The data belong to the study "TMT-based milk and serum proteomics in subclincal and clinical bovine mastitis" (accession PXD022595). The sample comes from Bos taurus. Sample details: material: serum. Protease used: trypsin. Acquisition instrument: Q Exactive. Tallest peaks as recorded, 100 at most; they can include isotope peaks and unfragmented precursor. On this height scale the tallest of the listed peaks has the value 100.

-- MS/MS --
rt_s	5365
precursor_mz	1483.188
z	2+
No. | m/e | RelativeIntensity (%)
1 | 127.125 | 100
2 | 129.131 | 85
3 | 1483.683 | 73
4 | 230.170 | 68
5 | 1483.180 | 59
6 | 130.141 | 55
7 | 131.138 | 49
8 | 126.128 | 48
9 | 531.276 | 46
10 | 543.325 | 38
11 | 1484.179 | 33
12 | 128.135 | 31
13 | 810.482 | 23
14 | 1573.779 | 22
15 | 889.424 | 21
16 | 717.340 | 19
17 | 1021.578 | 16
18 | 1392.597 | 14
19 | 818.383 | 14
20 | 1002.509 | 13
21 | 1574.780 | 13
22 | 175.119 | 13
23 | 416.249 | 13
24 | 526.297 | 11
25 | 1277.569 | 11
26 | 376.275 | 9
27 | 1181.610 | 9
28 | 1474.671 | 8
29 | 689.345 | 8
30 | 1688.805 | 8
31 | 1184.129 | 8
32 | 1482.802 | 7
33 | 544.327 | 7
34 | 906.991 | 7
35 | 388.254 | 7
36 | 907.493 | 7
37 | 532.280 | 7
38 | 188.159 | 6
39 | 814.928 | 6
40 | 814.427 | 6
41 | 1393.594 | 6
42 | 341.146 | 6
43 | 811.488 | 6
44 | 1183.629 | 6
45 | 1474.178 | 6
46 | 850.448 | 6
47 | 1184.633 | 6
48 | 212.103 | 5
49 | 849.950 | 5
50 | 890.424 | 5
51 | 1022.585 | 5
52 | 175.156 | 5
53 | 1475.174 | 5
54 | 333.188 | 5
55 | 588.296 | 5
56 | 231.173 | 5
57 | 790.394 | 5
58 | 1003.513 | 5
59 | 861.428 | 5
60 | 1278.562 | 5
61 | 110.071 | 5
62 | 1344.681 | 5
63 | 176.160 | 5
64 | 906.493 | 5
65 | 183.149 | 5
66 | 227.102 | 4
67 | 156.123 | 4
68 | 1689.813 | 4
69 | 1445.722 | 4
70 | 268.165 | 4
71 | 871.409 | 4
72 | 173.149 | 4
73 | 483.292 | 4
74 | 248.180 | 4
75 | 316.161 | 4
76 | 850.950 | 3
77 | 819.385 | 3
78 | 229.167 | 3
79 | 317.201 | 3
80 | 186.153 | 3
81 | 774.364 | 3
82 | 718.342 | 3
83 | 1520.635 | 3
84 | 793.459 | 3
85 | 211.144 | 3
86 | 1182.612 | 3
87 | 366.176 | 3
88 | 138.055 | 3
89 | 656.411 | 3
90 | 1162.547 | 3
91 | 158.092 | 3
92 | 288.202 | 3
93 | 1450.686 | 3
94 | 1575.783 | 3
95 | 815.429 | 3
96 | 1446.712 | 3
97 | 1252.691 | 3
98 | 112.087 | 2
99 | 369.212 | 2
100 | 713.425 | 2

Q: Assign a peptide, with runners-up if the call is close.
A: (tmt)-WDGETAIC(cam)DDGATYC(cam)PNPGIPLGTR, near certain

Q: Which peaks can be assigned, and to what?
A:
112.087	immonium R-NH3
126.128	tag reporter
127.125	tag reporter
128.135	tag reporter
129.131	tag reporter
130.141	tag reporter
131.138	tag reporter
158.092	y(1)-NH3
175.119	y(1)
183.149	internal IP-CO
211.144	internal IP
212.103	internal PN
230.170	tag ion
231.173	tag ion isotope
268.165	internal PGI
316.161	y(3)-NH3
333.188	y(3)
366.176	internal PNPG
369.212	internal PLGT
388.254	a(1)
416.249	b(1)
526.297	y(5)-NH3
531.276	b(2)
532.280	b(2) isotope
543.325	y(5)
544.327	y(5) isotope
588.296	b(3)
656.411	y(6)
689.345	a(4)
713.425	y(7)
717.340	b(4)
718.342	b(4) isotope
790.394	a(5)
793.459	y(8)-NH3
810.482	y(8)
811.488	y(8) isotope
818.383	b(5)
819.385	b(5) isotope
861.428	a(6)
871.409	b(6)-H2O
889.424	b(6)
890.424	b(6) isotope
1002.509	b(7)
1003.513	b(7) isotope
1021.578	y(10)
1022.585	y(10) isotope
1162.547	b(8)
1181.610	y(11)
1182.612	y(11) isotope
1277.569	b(9)
1278.562	b(9) isotope
1344.681	y(12)
1392.597	b(10)
1393.594	b(10) isotope
1445.722	y(13)
1474.178	parent-H2O 2+
1474.671	parent-H2O 2+ isotope
1475.174	parent-H2O 2+ 2nd isotope
1483.180	parent 2+
1483.683	parent 2+ isotope
1484.179	parent 2+ 2nd isotope
1573.779	y(15)
1574.780	y(15) isotope
1575.783	y(15) 2nd isotope
1688.805	y(16)
1689.813	y(16) isotope

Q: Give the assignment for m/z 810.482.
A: Peak at m/z 810.482, assigned y(8): the last 8 residues (PGIPLGTR), charge 1+.

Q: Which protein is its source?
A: Complement factor B (CFB, P81187), residues 151 to 175.

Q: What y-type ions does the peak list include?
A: y1, y3, y5, y6, y7, y8, y10, y11, y12, y13, y15 and y16.